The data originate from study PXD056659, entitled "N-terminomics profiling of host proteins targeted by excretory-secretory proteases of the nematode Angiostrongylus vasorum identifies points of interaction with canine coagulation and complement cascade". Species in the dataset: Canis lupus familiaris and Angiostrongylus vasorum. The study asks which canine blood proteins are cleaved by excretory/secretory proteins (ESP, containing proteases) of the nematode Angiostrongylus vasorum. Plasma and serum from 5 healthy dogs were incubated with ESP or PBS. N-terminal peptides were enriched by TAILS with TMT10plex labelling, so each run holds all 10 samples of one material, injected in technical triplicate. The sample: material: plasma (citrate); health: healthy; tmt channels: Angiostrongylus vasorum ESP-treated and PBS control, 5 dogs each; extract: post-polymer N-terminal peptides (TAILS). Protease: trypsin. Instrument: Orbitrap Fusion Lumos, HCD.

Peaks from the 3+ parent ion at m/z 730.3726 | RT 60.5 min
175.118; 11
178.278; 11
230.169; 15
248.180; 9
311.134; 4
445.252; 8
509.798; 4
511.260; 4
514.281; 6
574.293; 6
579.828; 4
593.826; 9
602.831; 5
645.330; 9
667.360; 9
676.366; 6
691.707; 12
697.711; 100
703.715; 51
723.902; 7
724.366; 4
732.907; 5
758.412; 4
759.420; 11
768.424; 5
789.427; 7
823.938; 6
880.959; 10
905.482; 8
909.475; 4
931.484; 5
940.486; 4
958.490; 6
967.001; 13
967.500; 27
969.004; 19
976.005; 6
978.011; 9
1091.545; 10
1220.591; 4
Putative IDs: {"[TMT6plex]-TNS[Phospho]K[TMT6plex]EGEFIAEGGGVR": 0.75, "[TMT6plex]-T[Phospho]NSK[TMT6plex]EGEFIAEGGGVR": 0.25}
Source protein: Fibrinogen alpha chain (FGA, P68213)
Residues: 1-16
Peak annotations under the best match:
175.118; 11 [y1+]
178.278; 11 [unassigned]
230.169; 15 [cleaved tag]
248.180; 9 [unassigned]
311.134; 4 [unassigned]
445.252; 8 [y5+]
509.798; 4 [unassigned]
511.260; 4 [unassigned]
514.281; 6 [b3-H3PO4+]
574.293; 6 [y6+]
579.828; 4 [unassigned]
593.826; 9 [b7-H3PO4++]
602.831; 5 [unassigned]
645.330; 9 [y7+]
667.360; 9 [b8-H3PO4++]
676.366; 6 [unassigned]
691.707; 12 [unassigned]
697.711; 100 [precursor-H3PO4+++]
703.715; 51 [unassigned]
723.902; 7 [b9-H3PO4++]
724.366; 4 [precursor-H2O+++]
732.907; 5 [unassigned]
758.412; 4 [y8+]
759.420; 11 [b10-H3PO4++]
768.424; 5 [unassigned]
789.427; 7 [y13++]
823.938; 6 [b11-H3PO4++]
880.959; 10 [b13-H3PO4++]
905.482; 8 [y9+]
909.475; 4 [b14-H3PO4++]
931.484; 5 [unassigned]
940.486; 4 [unassigned]
958.490; 6 [unassigned]
967.001; 13 [unassigned]
967.500; 27 [unassigned]
969.004; 19 [unassigned]
976.005; 6 [unassigned]
978.011; 9 [unassigned]
1091.545; 10 [y11+]
1220.591; 4 [y12+]